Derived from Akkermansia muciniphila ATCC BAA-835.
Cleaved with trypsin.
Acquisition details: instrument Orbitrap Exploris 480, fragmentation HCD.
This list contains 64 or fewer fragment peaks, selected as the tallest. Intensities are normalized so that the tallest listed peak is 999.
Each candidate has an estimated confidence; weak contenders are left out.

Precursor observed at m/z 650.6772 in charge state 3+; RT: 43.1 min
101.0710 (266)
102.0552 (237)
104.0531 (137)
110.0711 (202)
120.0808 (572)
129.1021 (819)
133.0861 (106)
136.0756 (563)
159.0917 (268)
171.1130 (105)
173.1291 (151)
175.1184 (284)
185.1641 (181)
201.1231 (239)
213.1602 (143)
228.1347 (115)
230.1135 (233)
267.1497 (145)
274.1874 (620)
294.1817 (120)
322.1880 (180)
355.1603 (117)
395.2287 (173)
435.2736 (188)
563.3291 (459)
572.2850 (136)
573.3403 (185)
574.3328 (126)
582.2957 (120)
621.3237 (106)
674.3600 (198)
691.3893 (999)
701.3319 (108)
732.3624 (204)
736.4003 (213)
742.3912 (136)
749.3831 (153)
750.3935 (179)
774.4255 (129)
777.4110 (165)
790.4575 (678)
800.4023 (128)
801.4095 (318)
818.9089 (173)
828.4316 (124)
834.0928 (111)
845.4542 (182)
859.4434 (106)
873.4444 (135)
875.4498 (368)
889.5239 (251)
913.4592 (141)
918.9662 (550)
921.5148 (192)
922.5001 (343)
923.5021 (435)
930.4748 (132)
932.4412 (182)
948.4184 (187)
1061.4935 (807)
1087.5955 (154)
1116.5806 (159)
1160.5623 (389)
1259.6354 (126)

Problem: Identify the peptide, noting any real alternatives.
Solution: LSLSREDMEVVQQIFR [0.99]

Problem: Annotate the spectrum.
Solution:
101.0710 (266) imm Q
102.0552 (237) imm E
104.0531 (137) imm M
110.0711 (202) ?
120.0808 (572) imm F
129.1021 (819) ?
133.0861 (106) ?
136.0756 (563) ?
159.0917 (268) ?
171.1130 (105) ?
173.1291 (151) a2
175.1184 (284) y1
185.1641 (181) ?
201.1231 (239) b2
213.1602 (143) ?
228.1347 (115) internal VQ
230.1135 (233) ?
267.1497 (145) ?
274.1874 (620) ?
294.1817 (120) ?
322.1880 (180) y2
355.1603 (117) ?
395.2287 (173) ?
435.2736 (188) y3
563.3291 (459) y4
572.2850 (136) ?
573.3403 (185) ?
574.3328 (126) ?
582.2957 (120) ?
621.3237 (106) ?
674.3600 (198) y5-NH3
691.3893 (999) y5
701.3319 (108) ?
732.3624 (204) ?
736.4003 (213) ?
742.3912 (136) ?
749.3831 (153) ?
750.3935 (179) ?
774.4255 (129) ?
777.4110 (165) ?
790.4575 (678) y6
800.4023 (128) ?
801.4095 (318) b7
818.9089 (173) y13^2
828.4316 (124) ?
834.0928 (111) ?
845.4542 (182) ?
859.4434 (106) ?
873.4444 (135) ?
875.4498 (368) y14^2
889.5239 (251) y7
913.4592 (141) ?
918.9662 (550) y15^2
921.5148 (192) ?
922.5001 (343) ?
923.5021 (435) ?
930.4748 (132) ?
932.4412 (182) b8
948.4184 (187) ?
1061.4935 (807) b9
1087.5955 (154) ?
1116.5806 (159) ?
1160.5623 (389) b10
1259.6354 (126) b11

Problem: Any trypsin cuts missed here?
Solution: Yes, 1; the enzyme did not cut after R5.

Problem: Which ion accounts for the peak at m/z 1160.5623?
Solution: m/z 1160.5623 is labelled b10, which refers to the first 10 residues (LSLSREDMEV), charge 1+.